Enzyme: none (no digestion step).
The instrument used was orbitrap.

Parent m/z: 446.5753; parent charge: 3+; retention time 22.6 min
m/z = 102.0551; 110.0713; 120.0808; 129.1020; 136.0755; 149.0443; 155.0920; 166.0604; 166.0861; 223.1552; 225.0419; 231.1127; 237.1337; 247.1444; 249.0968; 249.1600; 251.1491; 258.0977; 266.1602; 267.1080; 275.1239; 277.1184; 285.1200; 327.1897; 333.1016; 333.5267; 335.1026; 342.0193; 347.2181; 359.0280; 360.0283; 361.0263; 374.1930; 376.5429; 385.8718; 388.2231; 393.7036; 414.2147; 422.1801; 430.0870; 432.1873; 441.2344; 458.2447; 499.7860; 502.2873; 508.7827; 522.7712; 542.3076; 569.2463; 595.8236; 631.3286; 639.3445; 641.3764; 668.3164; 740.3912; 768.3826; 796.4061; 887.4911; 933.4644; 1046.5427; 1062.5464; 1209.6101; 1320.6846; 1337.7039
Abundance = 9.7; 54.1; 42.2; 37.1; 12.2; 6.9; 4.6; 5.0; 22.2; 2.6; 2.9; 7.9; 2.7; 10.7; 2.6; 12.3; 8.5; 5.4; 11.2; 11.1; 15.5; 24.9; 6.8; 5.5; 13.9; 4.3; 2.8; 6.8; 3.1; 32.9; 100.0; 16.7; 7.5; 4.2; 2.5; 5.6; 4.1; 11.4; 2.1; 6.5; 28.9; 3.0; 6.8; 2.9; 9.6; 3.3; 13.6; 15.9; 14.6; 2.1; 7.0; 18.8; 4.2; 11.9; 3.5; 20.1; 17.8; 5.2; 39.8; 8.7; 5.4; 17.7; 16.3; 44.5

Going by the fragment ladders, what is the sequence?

The precursor's neutral mass is 1336.704 Da, given m/z 446.5753 and charge 3+.

From a start of water plus a proton (19.018), the y ions read from the C-terminal end:
y1 166.0861: +147.0683 = F
y3 432.1873: +266.1012 = a gap that fits E + H (order open)
y4 569.2463: +137.0590 = H
y5 668.3164: +99.0701 = V
y6 796.4061: +128.0897 = K
y7 933.4644: +137.0583 = H
y8 1046.5427: +113.0783 = L/I
y9 1209.6101: +163.0674 = Y
Subtracting the last y ion from MH+: 128.10 = K

These singly charged ions give only part of the sequence: KYLHKVH[gap 266.1012]F. L is written for L/I.

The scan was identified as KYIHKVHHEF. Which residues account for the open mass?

266.1012: HE, 266.102 by calculation
Whole peptide: calculated 1336.704 Da, measured 1336.704.

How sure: 99%
What each peak is: 102.0551 [imm(E)]; 110.0713 [imm(H)]; 120.0808 [imm(F)]; 136.0755 [imm(Y)]; 166.0861 [y_1]; 277.1184 [y_2-H2O]; 327.1897 [b_5-NH3^2]; 374.1930 [internal VHH]; 388.2231 [b_3-NH3]; 414.2147 [internal YIH]; 432.1873 [y_3]; 502.2873 [internal HKVH]; 542.3076 [b_4]; 569.2463 [y_4]; 668.3164 [y_5]; 796.4061 [y_6]; 933.4644 [y_7]; 1046.5427 [y_8]; 1209.6101 [y_9]; 1337.7039 [prec]